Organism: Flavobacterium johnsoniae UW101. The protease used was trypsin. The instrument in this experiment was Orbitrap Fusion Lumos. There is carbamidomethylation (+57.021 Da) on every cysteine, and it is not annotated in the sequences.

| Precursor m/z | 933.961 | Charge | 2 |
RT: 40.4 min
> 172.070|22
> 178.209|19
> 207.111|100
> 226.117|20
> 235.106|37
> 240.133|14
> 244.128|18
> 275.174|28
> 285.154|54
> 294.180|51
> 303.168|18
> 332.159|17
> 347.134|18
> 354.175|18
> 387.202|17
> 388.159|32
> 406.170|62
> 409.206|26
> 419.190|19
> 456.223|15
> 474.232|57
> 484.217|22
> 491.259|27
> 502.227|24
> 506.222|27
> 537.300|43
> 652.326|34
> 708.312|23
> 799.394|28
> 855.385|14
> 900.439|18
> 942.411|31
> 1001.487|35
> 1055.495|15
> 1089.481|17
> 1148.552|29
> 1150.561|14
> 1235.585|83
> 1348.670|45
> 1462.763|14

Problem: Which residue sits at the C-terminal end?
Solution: Residue: lysine (K).

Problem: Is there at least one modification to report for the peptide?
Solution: None.

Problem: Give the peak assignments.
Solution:
- a2, 207.111
- y10, 1235.585
- b4, 406.170
- internal NGL, 285.154
- y2, 294.180
- y11, 1348.670
- y4, 537.300
- b2, 235.106
- y8, 1001.487
- y5, 652.326
- b4-H2O, 388.159
- y9, 1148.552
- y6, 799.394
- internal FDKD, 506.222
- y3, 409.206
- b5-NH3, 502.227
- internal NG, 172.070
- internal DK, 244.128
- y7, 900.439

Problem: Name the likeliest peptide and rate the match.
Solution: SFNGLISFTTFDKDFK
Conf.: very strong

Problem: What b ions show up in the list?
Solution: b2 and b4.